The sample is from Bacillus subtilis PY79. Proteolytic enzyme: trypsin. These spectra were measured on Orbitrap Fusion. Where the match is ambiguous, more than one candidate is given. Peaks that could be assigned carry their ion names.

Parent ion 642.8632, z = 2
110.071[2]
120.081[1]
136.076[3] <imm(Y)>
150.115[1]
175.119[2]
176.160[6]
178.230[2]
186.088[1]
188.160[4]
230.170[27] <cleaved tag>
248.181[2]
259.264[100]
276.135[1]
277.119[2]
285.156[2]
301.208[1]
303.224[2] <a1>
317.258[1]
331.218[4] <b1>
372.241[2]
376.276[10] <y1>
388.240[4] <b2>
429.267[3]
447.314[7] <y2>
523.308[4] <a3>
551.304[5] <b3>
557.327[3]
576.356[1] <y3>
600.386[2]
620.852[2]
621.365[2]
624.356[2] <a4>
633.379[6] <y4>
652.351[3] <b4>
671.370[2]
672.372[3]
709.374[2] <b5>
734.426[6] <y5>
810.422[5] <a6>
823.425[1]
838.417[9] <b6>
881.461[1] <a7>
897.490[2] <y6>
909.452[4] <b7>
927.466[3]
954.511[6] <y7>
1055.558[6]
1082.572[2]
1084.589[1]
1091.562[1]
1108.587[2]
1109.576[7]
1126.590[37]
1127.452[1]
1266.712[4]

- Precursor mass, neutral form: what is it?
  It comes to 1283.712 Da, via (m/z − 1.00728) × 2.

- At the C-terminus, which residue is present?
  K, lysine.

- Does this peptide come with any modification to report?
  Modified: yes (a TMT 6/10/11-plex tag on the N-terminus and a TMT 6/10/11-plex tag on K8).

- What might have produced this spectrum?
  [TMT6plex]-TGYTGEAK[TMT6plex] (99%)